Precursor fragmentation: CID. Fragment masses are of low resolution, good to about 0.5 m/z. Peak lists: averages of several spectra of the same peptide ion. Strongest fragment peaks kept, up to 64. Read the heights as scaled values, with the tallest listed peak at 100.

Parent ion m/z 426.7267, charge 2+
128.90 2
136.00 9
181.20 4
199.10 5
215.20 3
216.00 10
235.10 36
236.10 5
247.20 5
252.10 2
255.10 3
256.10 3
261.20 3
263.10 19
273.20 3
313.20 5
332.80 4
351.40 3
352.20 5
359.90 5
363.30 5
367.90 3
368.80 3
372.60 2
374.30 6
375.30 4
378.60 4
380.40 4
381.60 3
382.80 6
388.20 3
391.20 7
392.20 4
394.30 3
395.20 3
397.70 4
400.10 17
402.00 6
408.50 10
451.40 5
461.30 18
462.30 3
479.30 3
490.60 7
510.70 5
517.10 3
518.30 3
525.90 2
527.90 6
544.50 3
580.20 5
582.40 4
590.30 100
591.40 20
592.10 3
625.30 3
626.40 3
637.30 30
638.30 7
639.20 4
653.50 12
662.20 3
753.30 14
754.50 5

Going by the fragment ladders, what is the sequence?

Neutral mass 851.439 Da (precursor m/z 426.7267, 2+).

y-ion series, C-terminus onward, starting at 19.018 (water plus a proton):
y? 261.20: +242.18 = possibly E + L/I, or K/Q + N (order not shown)
y? 461.30: +200.10 = possibly A + E, or C + P, or L/I + S, or T + V (order not shown)
y? 590.30: +129.00 = E
y? 753.30: +163.00 = Y
Delta (MH+ - last y): 99.15 = V

b ions in order from the N-terminus, measured from a proton (1.007):
b2 263.10: +262.09 = possibly D + F, or D + M(+15.99), or M + M, or V + Y (order not shown)
b3 392.20: +129.10 = E
b4 479.30: +87.10 = S

The complement of y 261.20 lies 112.95 from b 479.30: L/I

The steps fix VYESL{242.18}, where a mass stands for residues that they leave open. I and L are not distinguished.

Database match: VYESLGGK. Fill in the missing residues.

GGK accounts for the 242.18 gap (calc. 242.138).
The whole peptide comes to 851.439 Da, against 851.439 measured.

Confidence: 98%
Fragment annotation: immonium Y at 136.00, a2 at 235.10, y3 at 261.20, b2 at 263.10, b3 at 392.20, y5 at 461.30, y5 iso1 at 462.30, b4 at 479.30, y6 at 590.30, y6 iso1 at 591.40, y7 at 753.30